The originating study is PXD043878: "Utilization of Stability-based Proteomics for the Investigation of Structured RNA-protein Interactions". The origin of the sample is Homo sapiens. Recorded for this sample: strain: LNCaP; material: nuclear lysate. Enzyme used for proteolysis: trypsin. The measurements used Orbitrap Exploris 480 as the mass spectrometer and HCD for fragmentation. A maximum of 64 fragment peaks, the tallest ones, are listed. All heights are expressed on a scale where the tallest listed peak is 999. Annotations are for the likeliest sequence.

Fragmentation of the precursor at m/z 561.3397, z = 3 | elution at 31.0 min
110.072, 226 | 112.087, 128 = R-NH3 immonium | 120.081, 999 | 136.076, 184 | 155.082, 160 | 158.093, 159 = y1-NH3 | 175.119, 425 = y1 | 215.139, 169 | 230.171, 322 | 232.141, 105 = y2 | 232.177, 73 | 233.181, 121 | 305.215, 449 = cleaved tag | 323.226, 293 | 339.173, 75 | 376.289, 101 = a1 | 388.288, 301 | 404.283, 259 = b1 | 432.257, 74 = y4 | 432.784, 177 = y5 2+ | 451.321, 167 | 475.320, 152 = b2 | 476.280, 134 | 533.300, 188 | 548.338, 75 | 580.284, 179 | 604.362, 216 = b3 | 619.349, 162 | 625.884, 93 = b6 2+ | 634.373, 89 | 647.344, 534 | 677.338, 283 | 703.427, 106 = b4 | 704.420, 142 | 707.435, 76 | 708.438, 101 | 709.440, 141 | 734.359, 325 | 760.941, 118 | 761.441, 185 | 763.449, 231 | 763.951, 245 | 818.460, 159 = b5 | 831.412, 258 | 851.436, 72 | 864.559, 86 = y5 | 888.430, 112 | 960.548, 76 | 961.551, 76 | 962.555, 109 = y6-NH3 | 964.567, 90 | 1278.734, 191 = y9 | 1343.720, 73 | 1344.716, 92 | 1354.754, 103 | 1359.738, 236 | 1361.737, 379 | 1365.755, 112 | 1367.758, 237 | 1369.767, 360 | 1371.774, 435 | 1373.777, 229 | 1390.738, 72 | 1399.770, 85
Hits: {"[TMTpro]-VAEVDK[TMTpro]VTGR": "99%"}
Modified residues: a TMTpro tag on the N-terminus and a TMTpro tag on K6
Calculated monoisotopic mass: 1681.0020 Da
Mass error: -2.8 ppm
Share of listed intensity explained: 24%
Backbone bonds with an ion: 8 of 9
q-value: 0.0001
Protein match: Small ribosomal subunit protein eS21 (RPS21, P63220)
Protein positions: 36-45
Cleavage: one end was not made by the enzyme
Residues the ladder does not order: V7-T8